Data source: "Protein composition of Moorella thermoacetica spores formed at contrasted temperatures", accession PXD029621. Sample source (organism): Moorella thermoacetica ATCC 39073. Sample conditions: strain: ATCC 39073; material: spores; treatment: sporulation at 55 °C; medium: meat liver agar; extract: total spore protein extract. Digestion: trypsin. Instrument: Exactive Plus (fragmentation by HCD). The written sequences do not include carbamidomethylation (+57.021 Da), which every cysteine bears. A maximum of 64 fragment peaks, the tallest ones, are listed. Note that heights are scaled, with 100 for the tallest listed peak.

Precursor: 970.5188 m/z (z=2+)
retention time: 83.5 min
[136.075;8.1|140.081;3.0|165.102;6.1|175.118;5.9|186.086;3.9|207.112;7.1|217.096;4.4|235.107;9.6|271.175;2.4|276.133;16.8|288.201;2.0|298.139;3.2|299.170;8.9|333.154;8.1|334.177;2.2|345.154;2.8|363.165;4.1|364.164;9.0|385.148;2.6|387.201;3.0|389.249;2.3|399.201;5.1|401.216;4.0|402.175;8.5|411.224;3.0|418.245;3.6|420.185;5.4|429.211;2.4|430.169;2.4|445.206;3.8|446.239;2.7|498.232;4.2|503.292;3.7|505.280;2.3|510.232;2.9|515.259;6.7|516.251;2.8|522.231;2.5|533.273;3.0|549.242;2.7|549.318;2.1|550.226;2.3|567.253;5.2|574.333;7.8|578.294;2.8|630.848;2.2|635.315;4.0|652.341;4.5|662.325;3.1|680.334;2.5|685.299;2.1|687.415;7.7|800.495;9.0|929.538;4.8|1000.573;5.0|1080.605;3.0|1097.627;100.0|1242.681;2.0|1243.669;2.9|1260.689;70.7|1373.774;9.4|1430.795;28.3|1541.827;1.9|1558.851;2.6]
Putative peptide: FSFQGIYPAEIIANTLR 99%
Mods: none | Elemental formula: C91H138N22O25 | Precursor mass error: +1.4 ppm | Explained intensity: 84%
Annotation:
[136.075;8.1 immonium Y|140.081;3.0 unassigned|165.102;6.1 unassigned|175.118;5.9 y1|186.086;3.9 internal QG|207.112;7.1 a2|217.096;4.4 b2-H2O|235.107;9.6 b2|271.175;2.4 y2-NH3|276.133;16.8 internal FQ|288.201;2.0 y2|298.139;3.2 internal PAE|299.170;8.9 internal QGI|333.154;8.1 internal FQG|334.177;2.2 internal GIY|345.154;2.8 internal SFQ-H2O|363.165;4.1 internal SFQ|364.164;9.0 b3-H2O|385.148;2.6 unassigned|387.201;3.0 unassigned|389.249;2.3 y3|399.201;5.1 unassigned|401.216;4.0 unassigned|402.175;8.5 unassigned|411.224;3.0 internal PAEI|418.245;3.6 unassigned|420.185;5.4 internal SFQG|429.211;2.4 unassigned|430.169;2.4 unassigned|445.206;3.8 unassigned|446.239;2.7 internal FQGI|498.232;4.2 unassigned|503.292;3.7 y4|505.280;2.3 unassigned|510.232;2.9 b4|515.259;6.7 unassigned|516.251;2.8 unassigned|522.231;2.5 unassigned|533.273;3.0 unassigned|549.242;2.7 b5-H2O|549.318;2.1 y10^2+|550.226;2.3 b5-NH3|567.253;5.2 b5|574.333;7.8 y5|578.294;2.8 unassigned|630.848;2.2 y11^2+|635.315;4.0 unassigned|652.341;4.5 a6|662.325;3.1 b6-H2O|680.334;2.5 b6|685.299;2.1 unassigned|687.415;7.7 y6|800.495;9.0 y7|929.538;4.8 y8|1000.573;5.0 y9|1080.605;3.0 y10-NH3|1097.627;100.0 y10|1242.681;2.0 y11-H2O|1243.669;2.9 y11-NH3|1260.689;70.7 y11|1373.774;9.4 y12|1430.795;28.3 y13|1541.827;1.9 y14-NH3|1558.851;2.6 y14]